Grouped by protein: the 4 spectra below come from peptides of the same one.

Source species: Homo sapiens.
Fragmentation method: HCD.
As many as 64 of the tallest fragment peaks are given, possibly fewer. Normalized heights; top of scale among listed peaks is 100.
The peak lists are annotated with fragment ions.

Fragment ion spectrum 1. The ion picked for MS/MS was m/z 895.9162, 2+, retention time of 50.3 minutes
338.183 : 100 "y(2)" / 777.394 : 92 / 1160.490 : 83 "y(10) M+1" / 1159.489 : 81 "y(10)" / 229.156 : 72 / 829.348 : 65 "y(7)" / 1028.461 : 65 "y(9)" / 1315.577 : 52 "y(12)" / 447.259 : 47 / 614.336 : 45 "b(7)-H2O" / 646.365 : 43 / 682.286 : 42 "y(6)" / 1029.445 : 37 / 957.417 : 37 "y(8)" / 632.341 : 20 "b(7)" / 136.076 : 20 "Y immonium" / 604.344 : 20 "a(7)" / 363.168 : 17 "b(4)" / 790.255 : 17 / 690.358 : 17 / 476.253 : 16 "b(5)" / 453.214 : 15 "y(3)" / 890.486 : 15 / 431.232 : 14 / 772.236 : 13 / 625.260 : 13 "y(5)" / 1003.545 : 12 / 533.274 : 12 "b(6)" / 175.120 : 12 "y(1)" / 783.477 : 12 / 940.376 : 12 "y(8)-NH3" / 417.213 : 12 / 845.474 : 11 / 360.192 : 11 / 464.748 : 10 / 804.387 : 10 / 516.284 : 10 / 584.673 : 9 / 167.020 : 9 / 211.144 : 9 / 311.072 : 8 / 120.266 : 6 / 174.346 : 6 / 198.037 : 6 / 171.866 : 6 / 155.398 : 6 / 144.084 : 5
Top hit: AAYGLGVMAQFGGDDYR (99%)

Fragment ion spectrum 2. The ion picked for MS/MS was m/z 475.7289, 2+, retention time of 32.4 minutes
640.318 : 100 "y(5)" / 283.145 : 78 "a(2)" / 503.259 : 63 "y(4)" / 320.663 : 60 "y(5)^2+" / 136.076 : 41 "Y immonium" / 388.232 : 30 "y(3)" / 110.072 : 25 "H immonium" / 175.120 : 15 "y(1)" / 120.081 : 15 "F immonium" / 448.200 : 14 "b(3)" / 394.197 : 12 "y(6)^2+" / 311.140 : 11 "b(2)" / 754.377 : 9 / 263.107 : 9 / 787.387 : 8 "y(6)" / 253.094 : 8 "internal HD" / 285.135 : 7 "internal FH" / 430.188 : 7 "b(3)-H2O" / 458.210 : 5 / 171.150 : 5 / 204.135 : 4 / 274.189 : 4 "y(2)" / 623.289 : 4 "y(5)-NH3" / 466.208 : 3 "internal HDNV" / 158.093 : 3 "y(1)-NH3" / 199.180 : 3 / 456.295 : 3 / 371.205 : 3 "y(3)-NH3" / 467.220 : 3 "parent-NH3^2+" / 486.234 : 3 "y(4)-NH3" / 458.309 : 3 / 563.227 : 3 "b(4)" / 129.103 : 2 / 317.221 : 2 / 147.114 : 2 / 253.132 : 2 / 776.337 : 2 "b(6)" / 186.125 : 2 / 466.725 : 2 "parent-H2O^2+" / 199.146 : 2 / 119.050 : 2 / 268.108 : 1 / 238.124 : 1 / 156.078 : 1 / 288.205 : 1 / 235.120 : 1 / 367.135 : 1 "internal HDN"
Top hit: YFHDNVR (99%)

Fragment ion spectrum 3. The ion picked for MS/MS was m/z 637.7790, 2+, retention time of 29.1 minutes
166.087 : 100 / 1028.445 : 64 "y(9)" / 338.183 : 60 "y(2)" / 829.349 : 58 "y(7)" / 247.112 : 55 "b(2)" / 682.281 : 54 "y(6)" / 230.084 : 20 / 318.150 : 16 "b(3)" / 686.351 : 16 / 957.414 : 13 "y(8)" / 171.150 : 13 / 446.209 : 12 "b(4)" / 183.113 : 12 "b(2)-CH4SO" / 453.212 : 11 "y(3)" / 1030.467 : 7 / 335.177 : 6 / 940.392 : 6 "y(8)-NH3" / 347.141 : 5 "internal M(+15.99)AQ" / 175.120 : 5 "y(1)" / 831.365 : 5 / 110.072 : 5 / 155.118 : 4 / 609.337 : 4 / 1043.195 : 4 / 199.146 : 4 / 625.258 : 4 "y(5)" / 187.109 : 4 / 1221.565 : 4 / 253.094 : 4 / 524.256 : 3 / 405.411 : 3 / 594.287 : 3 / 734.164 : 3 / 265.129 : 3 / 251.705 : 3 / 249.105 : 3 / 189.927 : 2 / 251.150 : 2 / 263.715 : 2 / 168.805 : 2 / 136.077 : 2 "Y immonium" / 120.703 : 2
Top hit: VM(+15.99)AQFGGDDYR (99%)

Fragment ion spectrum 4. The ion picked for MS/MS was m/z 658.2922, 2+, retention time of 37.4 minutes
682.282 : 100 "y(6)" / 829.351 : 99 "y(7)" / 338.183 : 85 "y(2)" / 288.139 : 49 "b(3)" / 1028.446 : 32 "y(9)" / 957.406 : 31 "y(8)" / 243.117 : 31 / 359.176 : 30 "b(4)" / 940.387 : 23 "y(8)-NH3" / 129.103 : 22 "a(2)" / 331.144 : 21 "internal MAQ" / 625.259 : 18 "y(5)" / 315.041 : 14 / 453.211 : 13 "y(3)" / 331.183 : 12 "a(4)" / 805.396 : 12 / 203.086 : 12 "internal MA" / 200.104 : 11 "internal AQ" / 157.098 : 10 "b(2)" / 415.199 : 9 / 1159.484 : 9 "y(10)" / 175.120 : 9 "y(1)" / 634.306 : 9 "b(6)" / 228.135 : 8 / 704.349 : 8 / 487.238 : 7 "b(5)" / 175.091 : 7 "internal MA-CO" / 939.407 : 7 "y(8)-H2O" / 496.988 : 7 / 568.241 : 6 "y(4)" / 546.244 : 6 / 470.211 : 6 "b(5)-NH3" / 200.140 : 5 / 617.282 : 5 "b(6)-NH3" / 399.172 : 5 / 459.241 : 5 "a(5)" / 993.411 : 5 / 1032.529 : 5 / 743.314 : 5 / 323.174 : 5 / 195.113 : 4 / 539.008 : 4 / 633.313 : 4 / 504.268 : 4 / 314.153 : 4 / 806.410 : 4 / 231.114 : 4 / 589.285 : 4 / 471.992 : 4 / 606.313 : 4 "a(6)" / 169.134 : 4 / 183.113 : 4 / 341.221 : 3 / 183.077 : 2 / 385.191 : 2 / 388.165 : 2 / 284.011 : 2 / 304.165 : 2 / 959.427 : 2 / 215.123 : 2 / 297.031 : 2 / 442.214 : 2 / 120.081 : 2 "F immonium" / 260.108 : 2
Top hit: GVMAQFGGDDYR (99%)

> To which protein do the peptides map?
Ran-binding protein 6 (RANBP6, O60518).

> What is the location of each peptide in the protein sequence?
YFHDNVR (722-728), AAYGLGVMAQFGGDDYR (933-949), GVMAQFGGDDYR (938-949), VMAQFGGDDYR (939-949).

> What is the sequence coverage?
24/1105 residues (2%).